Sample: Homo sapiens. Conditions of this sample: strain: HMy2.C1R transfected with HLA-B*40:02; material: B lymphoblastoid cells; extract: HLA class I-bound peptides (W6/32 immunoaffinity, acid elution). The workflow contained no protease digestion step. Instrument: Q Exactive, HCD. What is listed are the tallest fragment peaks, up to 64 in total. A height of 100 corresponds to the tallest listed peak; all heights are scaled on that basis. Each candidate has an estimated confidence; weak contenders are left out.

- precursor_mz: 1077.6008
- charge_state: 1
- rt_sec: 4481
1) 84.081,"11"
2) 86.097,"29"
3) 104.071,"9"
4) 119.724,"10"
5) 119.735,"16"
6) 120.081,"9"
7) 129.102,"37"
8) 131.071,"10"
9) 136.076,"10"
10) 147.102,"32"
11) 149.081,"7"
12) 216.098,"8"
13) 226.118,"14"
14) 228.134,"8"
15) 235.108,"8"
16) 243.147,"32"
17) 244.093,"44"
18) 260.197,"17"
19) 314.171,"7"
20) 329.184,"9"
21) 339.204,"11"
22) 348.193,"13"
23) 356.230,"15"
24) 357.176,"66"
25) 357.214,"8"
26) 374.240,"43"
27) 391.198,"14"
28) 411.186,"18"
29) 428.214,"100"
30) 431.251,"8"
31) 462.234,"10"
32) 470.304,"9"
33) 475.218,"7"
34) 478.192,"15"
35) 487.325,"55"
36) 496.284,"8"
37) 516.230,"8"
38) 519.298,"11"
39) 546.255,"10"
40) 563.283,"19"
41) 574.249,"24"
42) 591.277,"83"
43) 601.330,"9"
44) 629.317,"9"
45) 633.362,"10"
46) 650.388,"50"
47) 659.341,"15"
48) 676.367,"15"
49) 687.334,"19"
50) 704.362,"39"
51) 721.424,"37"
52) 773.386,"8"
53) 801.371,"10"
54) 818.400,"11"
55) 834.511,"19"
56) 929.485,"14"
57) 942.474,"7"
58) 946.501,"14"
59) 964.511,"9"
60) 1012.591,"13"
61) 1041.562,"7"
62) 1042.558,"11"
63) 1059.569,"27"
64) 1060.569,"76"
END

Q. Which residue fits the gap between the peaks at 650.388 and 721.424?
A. The spacing comes out at 71.036. That corresponds to alanine (A), residue mass 71.037.

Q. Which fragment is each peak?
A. y2 (260.20); y3 (374.24); y4 (487.33); y5 (650.39); y6 (721.42); y7 (834.51); b2 (244.09); b3 (357.18); b4 (428.21); b5 (591.28); b6 (704.36); b7 (818.40); b8 (946.50); y3-H2O (356.23); y5-NH3 (633.36); b4-NH3 (411.19); b5-NH3 (574.25); b6-NH3 (687.33); b7-NH3 (801.37); a2 (216.10); a3 (329.18); a5 (563.28); a6 (676.37); prec-NH3 (1060.57); int(LN) (228.13); int(AY) (235.11); int(NK) (243.15); int(EIA) (314.17); int(IAY) (348.19); int(YLN) (391.20); int(AYLN) (462.23); imm K-NH3 (84.08); imm L/I (86.10); imm Y (136.08)

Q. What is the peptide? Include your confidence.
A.
1) NEIAYLNKL (fairly confident)

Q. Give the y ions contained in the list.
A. y2, y3, y4, y5, y6 and y7.